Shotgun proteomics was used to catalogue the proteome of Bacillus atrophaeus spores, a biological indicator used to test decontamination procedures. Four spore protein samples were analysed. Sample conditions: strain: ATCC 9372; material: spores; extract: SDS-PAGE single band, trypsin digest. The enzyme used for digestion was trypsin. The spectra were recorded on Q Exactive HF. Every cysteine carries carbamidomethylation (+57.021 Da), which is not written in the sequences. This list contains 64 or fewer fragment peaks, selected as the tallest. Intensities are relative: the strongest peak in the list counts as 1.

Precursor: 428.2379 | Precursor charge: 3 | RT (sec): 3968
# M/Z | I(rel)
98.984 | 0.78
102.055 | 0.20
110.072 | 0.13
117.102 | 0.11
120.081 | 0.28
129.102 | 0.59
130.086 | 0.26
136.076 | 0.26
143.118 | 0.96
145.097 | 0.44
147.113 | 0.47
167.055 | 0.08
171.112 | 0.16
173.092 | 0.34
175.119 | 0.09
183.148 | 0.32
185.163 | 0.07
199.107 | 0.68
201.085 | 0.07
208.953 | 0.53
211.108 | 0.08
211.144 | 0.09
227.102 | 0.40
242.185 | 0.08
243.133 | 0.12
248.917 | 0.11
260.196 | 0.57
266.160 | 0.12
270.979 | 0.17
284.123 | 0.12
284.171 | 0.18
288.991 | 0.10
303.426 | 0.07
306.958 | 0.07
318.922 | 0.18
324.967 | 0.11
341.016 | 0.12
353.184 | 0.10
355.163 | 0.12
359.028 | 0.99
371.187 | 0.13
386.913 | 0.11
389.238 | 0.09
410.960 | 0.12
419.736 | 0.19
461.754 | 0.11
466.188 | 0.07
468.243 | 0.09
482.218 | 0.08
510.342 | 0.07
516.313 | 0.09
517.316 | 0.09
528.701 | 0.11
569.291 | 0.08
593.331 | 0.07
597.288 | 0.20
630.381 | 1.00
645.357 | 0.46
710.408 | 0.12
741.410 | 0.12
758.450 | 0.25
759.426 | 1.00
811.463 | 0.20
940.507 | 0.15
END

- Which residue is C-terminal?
  Lysine, written K.

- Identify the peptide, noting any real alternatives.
  1. GITAETAELLHK (99%)

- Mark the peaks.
  102.055 is Imm-E; 110.072 is Imm-H; 129.102 is y1-H2O; 130.086 is y1-NH3; 143.118 is a2; 147.113 is y1; 171.112 is b2; 266.160 is y2-H2O; 284.171 is y2; 461.754 is y8-H2O(2+); 510.342 is y4; 811.463 is y7; 940.507 is y8

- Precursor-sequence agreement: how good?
  m/z (calc) = 428.2382; error = -0.8 ppm.

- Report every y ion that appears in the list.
  y1, y2, y4, y7 and y8.